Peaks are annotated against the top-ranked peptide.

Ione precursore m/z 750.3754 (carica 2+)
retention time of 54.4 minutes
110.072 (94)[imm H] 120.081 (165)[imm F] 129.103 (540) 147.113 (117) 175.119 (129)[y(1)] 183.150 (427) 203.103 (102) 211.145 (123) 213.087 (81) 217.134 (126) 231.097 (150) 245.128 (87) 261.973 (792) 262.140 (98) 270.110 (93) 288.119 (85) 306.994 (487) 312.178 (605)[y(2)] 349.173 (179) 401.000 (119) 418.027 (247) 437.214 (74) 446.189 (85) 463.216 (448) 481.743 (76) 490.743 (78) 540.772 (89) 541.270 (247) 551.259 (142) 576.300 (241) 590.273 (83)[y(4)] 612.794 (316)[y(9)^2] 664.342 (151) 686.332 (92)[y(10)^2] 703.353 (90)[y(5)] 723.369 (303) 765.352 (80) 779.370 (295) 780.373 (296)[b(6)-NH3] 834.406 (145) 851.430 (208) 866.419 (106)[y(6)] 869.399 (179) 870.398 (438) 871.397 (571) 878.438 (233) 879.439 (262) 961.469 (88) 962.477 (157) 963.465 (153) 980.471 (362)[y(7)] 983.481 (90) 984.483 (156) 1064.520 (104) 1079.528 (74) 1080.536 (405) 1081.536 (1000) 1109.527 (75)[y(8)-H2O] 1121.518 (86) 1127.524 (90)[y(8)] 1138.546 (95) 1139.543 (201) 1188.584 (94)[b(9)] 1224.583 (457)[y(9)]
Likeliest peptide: KFPFNYIYDHR
Assignment confidence: firm, 99%
Theoretical neutral mass: 1498.7357 Da | Precursor error: +0.3 ppm | Intensity explained: 22% | Protein: Leukocyte elastase inhibitor isoform X1 (serpinb1, A0AC58I2K6) | Protein positions: 203-213 | Species: Danio rerio | Order not shown by the fragments: Y8-D9

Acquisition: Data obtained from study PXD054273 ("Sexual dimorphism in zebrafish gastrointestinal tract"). The sample was sourced from Danio rerio. Conditions of this sample: material: gastrointestinal tract. Protease: trypsin. Which instrument and fragmentation? Q Exactive HF and HCD.